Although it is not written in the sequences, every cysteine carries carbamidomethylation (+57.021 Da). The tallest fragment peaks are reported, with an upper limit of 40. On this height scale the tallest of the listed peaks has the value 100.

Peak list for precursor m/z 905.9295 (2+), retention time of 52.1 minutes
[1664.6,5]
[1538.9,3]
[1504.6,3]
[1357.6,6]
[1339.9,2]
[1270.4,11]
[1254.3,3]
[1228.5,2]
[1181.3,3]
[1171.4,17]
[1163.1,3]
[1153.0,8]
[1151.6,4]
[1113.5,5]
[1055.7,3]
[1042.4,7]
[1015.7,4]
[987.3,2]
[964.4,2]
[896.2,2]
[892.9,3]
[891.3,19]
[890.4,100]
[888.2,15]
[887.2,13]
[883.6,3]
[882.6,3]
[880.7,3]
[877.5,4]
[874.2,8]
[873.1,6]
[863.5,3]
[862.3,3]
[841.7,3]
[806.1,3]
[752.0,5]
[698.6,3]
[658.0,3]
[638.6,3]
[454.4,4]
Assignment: SLLNLVEENTDEFCK 99%
Modifications: only the fixed ones
Elemental formula: C77H123N19O29S
Monoisotopic mass: 1809.8455 Da
Precursor error: -0.6 ppm
Matched intensity: 20%
Bond coverage: 9 of 14
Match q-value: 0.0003
Peak identities: [(862.3, "y14^2+"), (896.2, "y7-NH3"), (1042.4, "y8"), (1113.5, "b10"), (1171.4, "y9"), (1228.5, "b11"), (1270.4, "y10"), (1357.6, "b12"), (1504.6, "b13"), (1664.6, "b14")]

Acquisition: The material is from Trypanosoma brucei. The study characterises the Trypanosoma brucei ER-associated mRNA-binding protein ERBP1. Proteins co-purifying with TAP-tagged ERBP1 from bloodstream-form cells were identified by LC-MS in three independent experiments, with TAP-GFP cell lines as control. The protein sample was treated with trypsin for digestion. Spectra were recorded on LTQ Orbitrap using CID fragmentation. Fragment tolerance: 0.5 m/z.